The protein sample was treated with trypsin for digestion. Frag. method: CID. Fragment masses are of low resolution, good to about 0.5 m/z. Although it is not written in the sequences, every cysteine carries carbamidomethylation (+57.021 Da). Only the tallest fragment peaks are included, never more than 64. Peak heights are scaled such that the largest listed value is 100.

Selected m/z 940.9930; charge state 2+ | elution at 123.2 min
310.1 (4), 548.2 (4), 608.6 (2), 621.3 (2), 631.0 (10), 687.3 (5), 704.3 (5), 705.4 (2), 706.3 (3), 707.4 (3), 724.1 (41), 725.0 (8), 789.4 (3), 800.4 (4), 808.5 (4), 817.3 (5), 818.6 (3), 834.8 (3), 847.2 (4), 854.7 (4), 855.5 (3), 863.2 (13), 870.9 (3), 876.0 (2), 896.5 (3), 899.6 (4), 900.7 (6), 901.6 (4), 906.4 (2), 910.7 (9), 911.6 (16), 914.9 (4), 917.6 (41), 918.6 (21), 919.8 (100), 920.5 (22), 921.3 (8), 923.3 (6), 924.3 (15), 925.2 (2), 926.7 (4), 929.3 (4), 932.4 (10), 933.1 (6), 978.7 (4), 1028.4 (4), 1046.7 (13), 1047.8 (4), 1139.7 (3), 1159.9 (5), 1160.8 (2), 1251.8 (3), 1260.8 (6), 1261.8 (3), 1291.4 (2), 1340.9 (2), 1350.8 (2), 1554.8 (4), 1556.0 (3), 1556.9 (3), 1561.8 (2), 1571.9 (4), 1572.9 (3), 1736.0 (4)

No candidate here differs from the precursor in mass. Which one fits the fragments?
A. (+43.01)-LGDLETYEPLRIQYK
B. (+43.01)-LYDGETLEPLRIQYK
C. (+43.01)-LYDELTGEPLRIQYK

Which one? B, (+43.01)-LYDGETLEPLRIQYK.

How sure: 0.90
Fragment assignments:
310.1,y2
707.4,y5
917.6,y7
1046.7,y8
1260.8,y10
631.0,y10^2
724.1,y12^2
1561.8,y13
863.2,y14^2
621.3,b5
1571.9,b13
899.6,y7-18
704.3,b6-18
817.3,b7-18
1554.8,b13-17
918.6,y7 iso1
1047.8,y8 iso1
1261.8,y10 iso1
1572.9,b13 iso1